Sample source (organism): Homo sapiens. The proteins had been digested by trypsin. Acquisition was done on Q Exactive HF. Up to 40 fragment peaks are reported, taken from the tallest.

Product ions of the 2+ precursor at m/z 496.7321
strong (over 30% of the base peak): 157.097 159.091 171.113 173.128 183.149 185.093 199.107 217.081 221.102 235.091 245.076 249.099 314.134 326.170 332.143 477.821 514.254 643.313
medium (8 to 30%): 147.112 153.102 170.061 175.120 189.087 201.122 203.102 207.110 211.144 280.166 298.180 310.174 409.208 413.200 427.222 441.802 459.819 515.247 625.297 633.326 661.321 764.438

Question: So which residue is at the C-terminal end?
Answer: D, aspartate.

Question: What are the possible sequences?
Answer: SPIDTFPTD
Chance of being right: 0.99

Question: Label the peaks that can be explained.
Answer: a2 at 157.097, b2 at 185.093, y2-H2O at 217.081, y2 at 235.091, b3-H2O at 280.166, b3 at 298.180, y3-H2O at 314.134, internal PID at 326.170, y3 at 332.143, b4 at 413.200, internal PIDT at 427.222, b5 at 514.254, a6 at 633.326, b6-H2O at 643.313, b6 at 661.321

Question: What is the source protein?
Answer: Prostatic acid phosphatase (ACP3, P15309), residues 48 to 56.

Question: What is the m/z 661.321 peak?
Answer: Ion b6 is the peak at m/z 661.321: the first 6 residues (SPIDTF), charge 1+.